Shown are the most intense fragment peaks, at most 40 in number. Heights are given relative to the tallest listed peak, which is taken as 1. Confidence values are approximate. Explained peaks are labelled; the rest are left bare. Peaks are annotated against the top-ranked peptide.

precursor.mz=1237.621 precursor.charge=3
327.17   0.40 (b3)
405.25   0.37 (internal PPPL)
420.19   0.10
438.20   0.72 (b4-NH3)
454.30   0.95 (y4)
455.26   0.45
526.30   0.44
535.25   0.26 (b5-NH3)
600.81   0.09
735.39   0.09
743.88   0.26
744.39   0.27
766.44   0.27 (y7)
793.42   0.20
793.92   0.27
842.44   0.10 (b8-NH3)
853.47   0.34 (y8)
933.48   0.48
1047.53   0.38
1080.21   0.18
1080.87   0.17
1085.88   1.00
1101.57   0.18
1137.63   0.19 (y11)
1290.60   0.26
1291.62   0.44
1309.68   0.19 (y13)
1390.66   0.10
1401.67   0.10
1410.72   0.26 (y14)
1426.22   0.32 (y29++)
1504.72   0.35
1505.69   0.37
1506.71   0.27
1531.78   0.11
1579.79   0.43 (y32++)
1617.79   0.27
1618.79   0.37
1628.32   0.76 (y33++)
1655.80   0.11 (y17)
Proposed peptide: QPTQPPPLPAAEAEKPESSVSSATGDGNLSPSQPPLK via the M+1 peak
Conf.: 0.30
Lower-ranked matches: Q(+0.98)PTQPPPLPAAEAEKPESSVSSATGDGNLSPSQPPLK, 0.30; QPTQ(+0.98)PPPLPAAEAEKPESSVSSATGDGNLSPSQPPLK, 0.25
Observed mass: 3709.841 Da (M+1 peak)

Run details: Organism: Homo sapiens. Conditions of this sample: strain: U2OS; treatment: hydroxyurea; time: 24 h; extract: His10-SUMO-2 conjugate purification (denaturing). Proteolysis was carried out with trypsin. Note that fragmentation was by HCD.